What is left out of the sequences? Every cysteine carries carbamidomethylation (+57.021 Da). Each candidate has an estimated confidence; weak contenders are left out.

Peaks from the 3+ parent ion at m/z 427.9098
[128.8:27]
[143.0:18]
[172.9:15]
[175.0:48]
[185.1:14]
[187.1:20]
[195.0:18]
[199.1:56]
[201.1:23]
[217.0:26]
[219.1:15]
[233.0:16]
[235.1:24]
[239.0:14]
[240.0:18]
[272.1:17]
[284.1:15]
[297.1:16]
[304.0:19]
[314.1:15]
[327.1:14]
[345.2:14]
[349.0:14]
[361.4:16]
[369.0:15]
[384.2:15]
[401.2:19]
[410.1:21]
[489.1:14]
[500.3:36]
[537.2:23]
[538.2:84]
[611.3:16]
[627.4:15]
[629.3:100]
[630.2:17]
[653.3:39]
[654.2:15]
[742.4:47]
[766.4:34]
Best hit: LSSEVIDHLLR
Confidence: 0.99
Chemical formula: C56H96N16O18 | Monoisotopic mass: 1280.7089 Da | Error: -1.0 ppm | Backbone bonds with an ion: 6 of 10 | Protein: Cyclic nucleotide-regulated ABC bacteriocin/lantibiotic exporters (Tery_1352, Q116A9) | Neutral mass: 1280.708 Da | Stretches of unproven order: L1-S2, S3-V5
What each peak is:
y1	175.0
b2	201.1
y5²⁺	327.1
y3-NH3 or y6²⁺	384.2
y3	401.2
y4	538.2
b6-H2O	611.3
b6	629.3
b6 13C	630.2
y5	653.3
y5 13C	654.2
y6	766.4

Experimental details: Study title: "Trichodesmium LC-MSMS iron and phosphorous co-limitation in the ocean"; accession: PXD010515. This one is from Trichodesmium erythraeum IMS101. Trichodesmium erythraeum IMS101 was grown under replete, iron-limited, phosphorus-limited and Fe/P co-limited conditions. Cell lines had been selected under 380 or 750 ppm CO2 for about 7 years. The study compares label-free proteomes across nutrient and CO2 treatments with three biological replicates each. The sample: strain: IMS101. Proteins were cut into peptides with trypsin. Acquisition was done on Orbitrap Fusion. Fragment tolerance: 0.5 m/z.